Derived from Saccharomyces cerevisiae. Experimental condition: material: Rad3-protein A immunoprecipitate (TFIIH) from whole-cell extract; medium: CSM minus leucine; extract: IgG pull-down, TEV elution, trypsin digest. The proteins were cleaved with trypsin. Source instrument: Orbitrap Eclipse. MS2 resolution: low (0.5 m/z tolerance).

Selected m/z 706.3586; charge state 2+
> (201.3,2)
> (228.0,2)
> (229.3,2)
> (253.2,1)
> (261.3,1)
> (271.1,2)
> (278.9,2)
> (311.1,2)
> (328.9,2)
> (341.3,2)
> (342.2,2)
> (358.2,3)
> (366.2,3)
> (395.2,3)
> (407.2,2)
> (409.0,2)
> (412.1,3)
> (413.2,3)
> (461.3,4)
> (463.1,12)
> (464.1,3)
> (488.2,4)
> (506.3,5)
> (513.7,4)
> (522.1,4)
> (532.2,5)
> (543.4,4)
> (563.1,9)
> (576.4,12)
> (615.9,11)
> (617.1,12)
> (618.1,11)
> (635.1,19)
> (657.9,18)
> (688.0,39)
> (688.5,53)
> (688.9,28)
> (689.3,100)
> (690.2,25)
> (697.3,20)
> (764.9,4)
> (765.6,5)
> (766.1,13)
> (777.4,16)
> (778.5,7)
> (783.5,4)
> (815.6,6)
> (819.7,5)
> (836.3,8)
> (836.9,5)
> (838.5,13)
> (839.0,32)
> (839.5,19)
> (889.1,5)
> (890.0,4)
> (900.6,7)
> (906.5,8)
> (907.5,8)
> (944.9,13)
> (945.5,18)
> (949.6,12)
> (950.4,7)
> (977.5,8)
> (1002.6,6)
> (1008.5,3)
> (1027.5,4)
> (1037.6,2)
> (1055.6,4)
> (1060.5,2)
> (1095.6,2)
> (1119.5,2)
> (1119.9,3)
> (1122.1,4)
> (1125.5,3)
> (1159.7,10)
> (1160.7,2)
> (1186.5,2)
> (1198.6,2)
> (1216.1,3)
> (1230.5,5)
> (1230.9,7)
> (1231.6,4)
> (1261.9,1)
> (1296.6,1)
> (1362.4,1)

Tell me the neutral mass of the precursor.
It is 1410.703 Da, since (m/z − 1.00728) × 2 gives that value.

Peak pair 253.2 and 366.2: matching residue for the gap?
Taking the difference yields 113.0, in agreement with leucine or isoleucine (L/I), residue mass 113.1.

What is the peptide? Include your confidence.
SSIFAEGGSLPLAY
Posterior probability: 0.99
Next best: nothing close

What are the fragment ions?
253.2 = y2; 366.2 = y3; 407.2 = a4; 463.1 = y4; 464.1 = y4+i; 488.2 = b5-H2O; 506.3 = b5; 576.4 = y5; 617.1 = b6-H2O; 635.1 = b6; 697.3 = parent-H2O(2+); 777.4 = y8; 778.5 = y8+i; 836.3 = b9; 906.5 = y9; 949.6 = b10; 977.5 = y10; 1159.7 = b12; 1160.7 = b12+i; 1230.5 = b13

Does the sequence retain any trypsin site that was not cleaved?
No missed cleavages.

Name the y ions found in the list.
y2, y3, y4, y5, y8, y9 and y10.